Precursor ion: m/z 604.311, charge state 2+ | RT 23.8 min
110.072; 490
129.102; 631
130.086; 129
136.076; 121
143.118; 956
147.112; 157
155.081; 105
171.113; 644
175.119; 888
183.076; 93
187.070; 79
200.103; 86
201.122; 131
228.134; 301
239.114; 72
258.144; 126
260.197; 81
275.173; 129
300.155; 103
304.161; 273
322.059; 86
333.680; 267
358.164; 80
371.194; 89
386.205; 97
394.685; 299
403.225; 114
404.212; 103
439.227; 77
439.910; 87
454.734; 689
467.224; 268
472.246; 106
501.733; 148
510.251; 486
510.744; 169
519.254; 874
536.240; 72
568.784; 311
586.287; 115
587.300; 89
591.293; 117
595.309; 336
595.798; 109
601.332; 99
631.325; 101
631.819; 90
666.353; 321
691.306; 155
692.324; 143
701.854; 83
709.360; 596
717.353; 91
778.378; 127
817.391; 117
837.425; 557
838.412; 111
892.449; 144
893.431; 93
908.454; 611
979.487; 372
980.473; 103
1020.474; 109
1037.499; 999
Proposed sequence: AVEAQNKYER, high, 99%
Calculated mass: 1206.5993 Da; Cleavages seen: 9 of 9; Source protein: Nucleoprotein TPR (TPR, P12270); Location: 1075-1084; Stretches of unproven order: none
Labelled peaks: 1037.499 y8 | 143.118 a2 | 175.119 y1 | 519.254 y8^2 | 454.734 y7^2 | 171.113 b2 | 908.454 y7 | 709.360 y5 | 837.425 y6 | 510.251 y8-18^2 | 595.309 y4 | 568.784 y9^2 | 304.161 y2 | 467.224 y3 | 510.744 y8-17^2 | 692.324 y5-17 | 136.076 imm Y | 1020.474 y8-17 | 595.798 precursor-17^2 | 300.155 b3 | 371.194 b4 | 200.103 int(AQ)

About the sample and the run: Sample organism: Homo sapiens. Acquired with HCD fragmentation.